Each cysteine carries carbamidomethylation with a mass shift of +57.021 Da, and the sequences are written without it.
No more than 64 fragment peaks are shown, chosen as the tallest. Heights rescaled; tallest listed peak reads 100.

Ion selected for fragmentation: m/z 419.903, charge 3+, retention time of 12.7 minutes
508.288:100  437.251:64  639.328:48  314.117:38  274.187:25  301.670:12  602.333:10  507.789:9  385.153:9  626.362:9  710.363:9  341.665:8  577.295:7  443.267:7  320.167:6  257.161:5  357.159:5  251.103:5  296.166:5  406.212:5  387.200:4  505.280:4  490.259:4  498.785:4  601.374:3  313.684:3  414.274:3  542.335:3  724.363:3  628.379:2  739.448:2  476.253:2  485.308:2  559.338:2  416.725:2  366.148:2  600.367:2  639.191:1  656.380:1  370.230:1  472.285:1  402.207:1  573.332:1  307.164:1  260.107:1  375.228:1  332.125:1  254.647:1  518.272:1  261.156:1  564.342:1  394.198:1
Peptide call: KVSVAGNPVCVK [0.90]
Theoretical neutral mass: 1256.6911 Da
Matched intensity: 10%
Bond coverage: 6 of 11
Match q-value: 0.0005
Neutral mass: 1256.687 Da
Residues the ladder does not order: K1-V4, C10-K12
Peak identities: 301.670 is y5 2+, 602.333 is y5, 406.212 is y3, 387.200 is y7 2+, 505.280 is y4, 414.274 is b4, 542.335 is b6, 485.308 is b5
Another precursor seems to contribute: EAMAYVR (2+, m/z 420.21): 274.187 is y2, 332.125 is b3, 437.251 is y3, 508.288 is y4, 639.328 is y5, 710.363 is y6

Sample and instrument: Sampled organism(s): Myxococcus xanthus. Cells with biotin 100 µM and cephalexin 35 µg/ml for 4 h; RIPA lysis, streptavidin bead enrichment, on-bead trypsin digest, C18 desalting; nanoLC C18 40 min gradient, Orbitrap Exploris 480, data-dependent acquisition. Conditions of this sample: material: cells; treatment: biotin 100 µM and cephalexin 35 µg/ml; time: 4 h; medium: 1% CTT liquid medium; extract: streptavidin enrichment of biotinylated proteins, on-bead tryptic digest. Proteins were proteolysed with trypsin. Instrument used: Orbitrap Exploris 480. Fragmentation used: HCD.